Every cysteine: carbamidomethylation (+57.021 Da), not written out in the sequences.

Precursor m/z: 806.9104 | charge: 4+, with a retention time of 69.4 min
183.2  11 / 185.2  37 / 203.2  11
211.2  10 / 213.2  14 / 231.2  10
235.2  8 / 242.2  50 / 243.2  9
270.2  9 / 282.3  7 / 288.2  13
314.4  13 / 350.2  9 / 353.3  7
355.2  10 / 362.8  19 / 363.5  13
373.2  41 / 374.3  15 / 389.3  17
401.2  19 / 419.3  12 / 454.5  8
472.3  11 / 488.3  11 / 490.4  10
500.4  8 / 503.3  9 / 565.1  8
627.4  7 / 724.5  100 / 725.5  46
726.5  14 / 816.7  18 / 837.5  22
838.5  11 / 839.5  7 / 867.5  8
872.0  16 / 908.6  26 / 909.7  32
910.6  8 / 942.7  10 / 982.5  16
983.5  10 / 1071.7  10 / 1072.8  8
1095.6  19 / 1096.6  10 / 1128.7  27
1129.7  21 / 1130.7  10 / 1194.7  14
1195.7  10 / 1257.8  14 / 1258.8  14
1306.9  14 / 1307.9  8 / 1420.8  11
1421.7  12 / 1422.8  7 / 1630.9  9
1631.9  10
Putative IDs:
* (+27.99)-TTGIVLDSGDGVTHNVPIYEGYALPHAIMR: 60%
Observed mass: 3223.612 Da
Fragment ions:
a2 203.2
b2-H2O 213.2
b2 231.2
b3-H2O 270.2
b3 288.2
y5(2+) 314.4
y6(2+) 362.8
a4 373.2
b4 401.2
y3 419.3
y4-H2O or a5 472.3
y4 490.4
b5 500.4
y10(2+) 565.1
y5 627.4
y6 724.5
y6 iso1 725.5
y7 837.5
y7 iso1 838.5
y8 908.6
y9 1071.7
y9 iso1 1072.8
y10 1128.7
y10 iso1 1129.7
b23(2+) 1194.7
y11 1257.8
y11 iso1 1258.8
y24(2+) 1306.9
y12 1420.8
y12 iso1 1421.7
y14 1630.9
y14 iso1 1631.9

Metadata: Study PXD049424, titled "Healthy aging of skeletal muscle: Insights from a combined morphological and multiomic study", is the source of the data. organism=Homo sapiens. The sample: material: skeletal muscle biopsy; clinical group: healthy (no neuromuscular disorder); extract: whole tissue protein lysate, tryptic digest. Protein cleavage by trypsin. Precursors were fragmented using HCD; instrument: Orbitrap Fusion Lumos. Low-resolution MS/MS; allow 0.5 m/z on fragment masses.